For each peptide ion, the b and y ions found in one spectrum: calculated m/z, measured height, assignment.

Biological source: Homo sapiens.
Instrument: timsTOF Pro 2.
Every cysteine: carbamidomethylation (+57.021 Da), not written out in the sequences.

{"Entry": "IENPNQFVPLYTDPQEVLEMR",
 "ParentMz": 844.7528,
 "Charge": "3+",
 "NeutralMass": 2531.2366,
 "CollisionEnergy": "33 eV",
 "ions": {"243.134": [27, "b2"],"306.159": [28, "y2"],"357.177": [37, "b3"],"435.202": [35, "y3"],"501.258": [33, "y8(2+)"],"548.286": [34, "y4"],"558.771": [41, "y9(2+)"],"568.273": [24, "b5"],"609.295": [11, "y10(2+)"],"647.354": [25, "y5"],"690.827": [33, "y11(2+)"],"696.331": [23, "b6"],"776.397": [19, "y6"],"795.895": [100, "y13(2+)"],"843.400": [36, "b7"],"845.429": [40, "y14(2+)"],"904.456": [25, "y7"],"918.964": [30, "y15(2+)"],"942.468": [62, "b8"],"1001.508": [60, "y8"],"1039.521": [22, "b9"],"1040.014": [34, "y17(2+)"],"1088.541": [21, "y18(2+)"],"1116.535": [22, "y9"],"1145.562": [40, "y19(2+)"],"1152.605": [26, "b10"],"1210.084": [6, "y20(2+)"],"1217.583": [27, "y10"],"1315.668": [16, "b11"],"1380.646": [6, "y11"],"1416.716": [14, "b12"],"1531.743": [23, "b13"],"1590.783": [12, "y13"]}}

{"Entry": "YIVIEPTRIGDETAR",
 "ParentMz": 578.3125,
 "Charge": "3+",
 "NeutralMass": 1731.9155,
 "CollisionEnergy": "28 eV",
 "ions": {"277.155": [75, "b2"],"558.294": [94, "y10(2+)"],"622.815": [81, "y11(2+)"],"679.357": [55, "y12(2+)"],"728.891": [78, "y13(2+)"],"761.379": [43, "y7"],"785.433": [100, "y14(2+)"]}}

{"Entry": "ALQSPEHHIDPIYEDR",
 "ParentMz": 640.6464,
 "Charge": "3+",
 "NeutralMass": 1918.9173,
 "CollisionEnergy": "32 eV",
 "ions": {"290.146": [32, "y2"],"313.187": [29, "b3"],"382.190": [6, "b7(2+)"],"564.775": [49, "b10(2+)"],"579.283": [52, "y9(2+)"],"582.252": [51, "y4"],"647.812": [28, "y10(2+)"],"669.844": [35, "b12(2+)"],"760.860": [16, "y12(2+)"],"763.373": [25, "b7"],"792.389": [85, "y6"],"804.376": [76, "y13(2+)"],"868.405": [25, "y14(2+)"],"900.432": [26, "b8"],"907.416": [100, "y7"],"924.947": [21, "y15(2+)"],"1020.500": [16, "y8"],"1128.543": [39, "b10"],"1157.559": [21, "y9"],"1423.660": [7, "y11"]}}

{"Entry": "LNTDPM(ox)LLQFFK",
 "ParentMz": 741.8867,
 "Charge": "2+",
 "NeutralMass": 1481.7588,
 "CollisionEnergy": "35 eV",
 "ions": {"228.134": [20, "b2"],"294.181": [35, "y2"],"441.250": [21, "y3"],"444.209": [100, "b4"],"541.262": [51, "b5"],"569.308": [74, "y4"],"682.392": [28, "y5"],"795.476": [15, "y6"],"801.381": [36, "b7"],"914.465": [58, "b8"],"942.512": [32, "y7"],"1039.564": [30, "y8"],"1042.524": [14, "b9"],"1154.591": [29, "y9"],"1189.592": [35, "b10"],"1255.639": [26, "y10"],"1336.661": [8, "b11"]}}

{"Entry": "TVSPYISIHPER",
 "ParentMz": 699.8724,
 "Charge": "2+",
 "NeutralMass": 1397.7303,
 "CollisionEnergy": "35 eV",
 "ions": {"401.214": [94, "y3"],"538.273": [55, "y4"],"651.357": [16, "y5"],"661.356": [58, "b6"],"738.389": [100, "y6"],"851.473": [33, "y7"],"998.531": [45, "b9"],"1014.537": [30, "y8"],"1111.589": [31, "y9"],"1198.621": [44, "y10"]}}